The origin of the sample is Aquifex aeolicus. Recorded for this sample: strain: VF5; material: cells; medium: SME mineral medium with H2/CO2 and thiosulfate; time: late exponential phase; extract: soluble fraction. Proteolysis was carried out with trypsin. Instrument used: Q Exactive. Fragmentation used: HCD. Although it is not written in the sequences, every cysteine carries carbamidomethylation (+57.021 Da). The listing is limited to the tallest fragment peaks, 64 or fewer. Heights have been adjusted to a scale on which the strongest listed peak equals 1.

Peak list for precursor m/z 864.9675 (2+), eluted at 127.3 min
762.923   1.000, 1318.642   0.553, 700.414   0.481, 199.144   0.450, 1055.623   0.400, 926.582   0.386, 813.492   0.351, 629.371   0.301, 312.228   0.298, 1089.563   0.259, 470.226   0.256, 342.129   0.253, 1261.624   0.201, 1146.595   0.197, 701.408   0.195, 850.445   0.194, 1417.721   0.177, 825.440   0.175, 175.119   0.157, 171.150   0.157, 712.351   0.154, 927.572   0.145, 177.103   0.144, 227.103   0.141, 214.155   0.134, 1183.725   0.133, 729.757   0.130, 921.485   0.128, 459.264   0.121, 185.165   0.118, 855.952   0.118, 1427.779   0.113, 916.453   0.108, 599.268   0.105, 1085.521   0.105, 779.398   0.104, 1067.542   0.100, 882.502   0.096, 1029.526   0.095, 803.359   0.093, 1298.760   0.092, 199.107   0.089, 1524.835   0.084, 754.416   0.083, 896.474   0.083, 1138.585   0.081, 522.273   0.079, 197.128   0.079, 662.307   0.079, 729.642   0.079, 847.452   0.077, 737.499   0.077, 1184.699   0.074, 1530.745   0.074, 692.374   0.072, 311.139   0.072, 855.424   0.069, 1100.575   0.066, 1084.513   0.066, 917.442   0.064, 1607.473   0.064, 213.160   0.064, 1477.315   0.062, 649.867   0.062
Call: GFPEDKELIAGIINGR
ID confidence: 0.99
Mods: none
Chemical formula: C77H125N21O24
Bond coverage: 12 of 15
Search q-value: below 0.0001
From protein: 5-methyltetrahydropteroyltriglutamate--homocysteine methyltransferase (metE, O67606)
Position in protein: 283-298
Order not shown by the fragments: G1-F2, G11-I12, N14-G15
Fragment matches: 175.119 y1; 177.103 a2; 199.107 int. PE-CO; 227.103 int. PE; 342.129 int. PED; 459.264 y4; 470.226 int. PEDK; 599.268 int. PEDKE; 629.371 y6; 649.867 y12²⁺; 692.374 b13²⁺; 700.414 y7; 712.351 int. PEDKEL; 754.416 y14-NH3²⁺; 762.923 y14²⁺; 803.359 b7; 813.492 y8; 855.952 precursor-H2O²⁺; 916.453 b8; 926.582 y9; 1029.526 b9; 1055.623 y10; 1100.575 b10; 1183.725 y11; 1298.760 y12; 1427.779 y13; 1524.835 y14